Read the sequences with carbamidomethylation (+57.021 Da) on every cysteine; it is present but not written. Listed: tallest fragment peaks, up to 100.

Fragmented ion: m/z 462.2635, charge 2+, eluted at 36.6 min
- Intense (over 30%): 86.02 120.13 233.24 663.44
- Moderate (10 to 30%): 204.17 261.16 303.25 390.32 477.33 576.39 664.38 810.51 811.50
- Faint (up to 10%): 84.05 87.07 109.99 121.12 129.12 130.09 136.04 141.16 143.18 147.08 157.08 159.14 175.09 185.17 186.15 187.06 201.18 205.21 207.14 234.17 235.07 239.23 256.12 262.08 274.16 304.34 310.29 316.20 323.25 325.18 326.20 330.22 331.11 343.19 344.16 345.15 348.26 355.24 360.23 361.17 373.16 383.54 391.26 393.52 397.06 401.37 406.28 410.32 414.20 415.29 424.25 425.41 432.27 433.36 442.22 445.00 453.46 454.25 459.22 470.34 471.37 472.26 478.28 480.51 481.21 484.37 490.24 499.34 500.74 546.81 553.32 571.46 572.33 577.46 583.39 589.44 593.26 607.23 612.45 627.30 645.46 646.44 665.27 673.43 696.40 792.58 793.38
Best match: IFSVSSVGK
P(correct): 99%
PTMs: none; Monoisotopic mass: 922.5124 Da; Precursor error: +0.1 ppm; Intensity explained: 49%; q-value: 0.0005; Protein's organism: Toxoplasma gondii; Precursor neutral mass: 922.512 Da
Explained peaks: 120.13: imm F, 129.12: y1-H2O, 147.08: y1, 186.15: y2-H2O, 204.17: y2, 233.24: a2, 261.16: b2, 303.25: y3, 330.22: b3-H2O, 348.26: b3, 390.32: y4, 391.26: y4 isotope, 477.33: y5, 478.28: y5 isotope, 576.39: y6, 663.44: y7, 664.38: y7 isotope, 792.58: y8-H2O, 810.51: y8, 811.50: y8 isotope

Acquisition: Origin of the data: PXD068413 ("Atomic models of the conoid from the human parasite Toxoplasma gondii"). The sample originates from Toxoplasma gondii. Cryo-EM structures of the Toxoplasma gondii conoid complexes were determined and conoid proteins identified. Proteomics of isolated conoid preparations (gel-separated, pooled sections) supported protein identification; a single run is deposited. Proteins were proteolysed with trypsin. MS used: Orbitrap Eclipse. Low-resolution MS/MS; allow 0.5 m/z on fragment masses.